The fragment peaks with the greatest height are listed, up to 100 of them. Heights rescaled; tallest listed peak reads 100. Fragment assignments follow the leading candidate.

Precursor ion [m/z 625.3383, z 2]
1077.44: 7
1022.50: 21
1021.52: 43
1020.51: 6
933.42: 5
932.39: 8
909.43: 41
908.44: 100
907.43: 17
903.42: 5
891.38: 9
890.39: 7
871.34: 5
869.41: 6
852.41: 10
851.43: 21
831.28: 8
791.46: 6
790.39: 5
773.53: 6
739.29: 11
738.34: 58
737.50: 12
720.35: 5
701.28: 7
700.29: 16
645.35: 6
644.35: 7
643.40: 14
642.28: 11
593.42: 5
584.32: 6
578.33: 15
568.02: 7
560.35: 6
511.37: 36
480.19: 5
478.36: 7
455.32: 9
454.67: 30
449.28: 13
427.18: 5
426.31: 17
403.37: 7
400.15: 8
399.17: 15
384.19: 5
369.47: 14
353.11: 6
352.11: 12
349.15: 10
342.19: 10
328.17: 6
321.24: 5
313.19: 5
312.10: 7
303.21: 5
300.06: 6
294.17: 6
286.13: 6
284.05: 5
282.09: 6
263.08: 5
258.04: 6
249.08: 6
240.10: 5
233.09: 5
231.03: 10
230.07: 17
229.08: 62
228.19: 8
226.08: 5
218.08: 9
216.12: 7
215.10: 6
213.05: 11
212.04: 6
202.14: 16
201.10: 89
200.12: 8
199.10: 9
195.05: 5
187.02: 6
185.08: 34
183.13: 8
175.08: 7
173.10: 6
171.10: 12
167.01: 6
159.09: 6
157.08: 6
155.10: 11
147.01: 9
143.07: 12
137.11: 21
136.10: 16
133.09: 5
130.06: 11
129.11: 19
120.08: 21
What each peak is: [(185.08, "y1"), (321.24, "y2"), (449.28, "y3"), (578.33, "y4"), (738.34, "y5"), (851.43, "y6"), (426.31, "y6^2"), (908.44, "y7"), (454.67, "y7^2"), (1021.52, "y8"), (511.37, "y8^2"), (229.08, "b2"), (342.19, "b3"), (399.17, "b4"), (303.21, "y2-H2O"), (560.35, "y4-H2O"), (720.35, "y5-H2O"), (890.39, "y7-H2O"), (891.38, "y7-NH3"), (201.10, "a2"), (739.29, "y5+i"), (852.41, "y6+i"), (909.43, "y7+i"), (1022.50, "y8+i")]
ID: DLLGLC[Carbamidomethyl]EQK[Label:13C(6)15N(2)]R[Label:13C(6)15N(4)]
Conf.: 99%
Formula: C39[13C]12H90N10[15N]6O17S; Precursor error: +0.4 ppm; Intensity explained: 51%; Backbone bonds with an ion: 8 of 9; Protein: Exportin-1 (XPO1, O14980); Location: 523-532; Species: Homo sapiens; Order not fixed by the main ion series: D1-L2

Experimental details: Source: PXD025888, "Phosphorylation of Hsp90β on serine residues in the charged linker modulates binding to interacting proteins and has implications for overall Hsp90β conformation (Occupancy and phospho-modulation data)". The material is from Homo sapiens. Which instrument? Orbitrap Fusion. MS2 resolution: low (0.5 m/z tolerance).